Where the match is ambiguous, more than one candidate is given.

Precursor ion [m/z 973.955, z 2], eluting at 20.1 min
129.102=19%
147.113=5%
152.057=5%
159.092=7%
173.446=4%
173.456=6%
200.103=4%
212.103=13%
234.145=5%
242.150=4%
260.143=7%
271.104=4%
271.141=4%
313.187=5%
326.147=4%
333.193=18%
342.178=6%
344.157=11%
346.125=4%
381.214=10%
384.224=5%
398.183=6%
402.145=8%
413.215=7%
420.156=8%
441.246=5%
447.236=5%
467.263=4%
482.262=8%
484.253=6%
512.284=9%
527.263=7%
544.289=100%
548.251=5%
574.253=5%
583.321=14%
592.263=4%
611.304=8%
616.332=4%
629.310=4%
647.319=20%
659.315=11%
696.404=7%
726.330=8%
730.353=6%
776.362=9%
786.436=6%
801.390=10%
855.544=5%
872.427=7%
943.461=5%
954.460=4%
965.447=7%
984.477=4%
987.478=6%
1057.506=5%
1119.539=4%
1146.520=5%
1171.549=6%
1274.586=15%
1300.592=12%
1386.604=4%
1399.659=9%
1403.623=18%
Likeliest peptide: GGSSMKVENNAAAADPNWK (confidence 0.99)
Modifications: none
Chemical formula: C81H127N25O29S
Monoisotopic mass: 1945.8952 Da
Bond coverage: 14 of 18
Measured neutral mass: 1945.895 Da
Residues whose order the peaks leave open: G1-M5
Annotation:
147.113  y1
333.193  y2
447.236  y3
544.289  y4
659.315  y5
730.353  y6
801.390  y7
872.427  y8
943.461  y9
1057.506  y10
1171.549  y11
1300.592  y12
1399.659  y13
420.156  b5
548.251  b6
647.319  b7
776.362  b8
1146.520  b12
1403.623  b15
129.102  y1-H2O
527.263  y4-NH3
271.104  b4-H2O
402.145  b5-H2O
629.310  b7-H2O
1386.604  b15-NH3
965.447  p-NH3++
212.103  internal PN
260.143  internal MK
398.183  internal PNW
159.092  immonium W

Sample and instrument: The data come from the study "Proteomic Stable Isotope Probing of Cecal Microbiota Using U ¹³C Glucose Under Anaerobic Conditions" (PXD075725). Proteins were subjected to digestion with trypsin. The mass spectrometer used was Orbitrap Fusion Lumos, with HCD as the fragmentation method.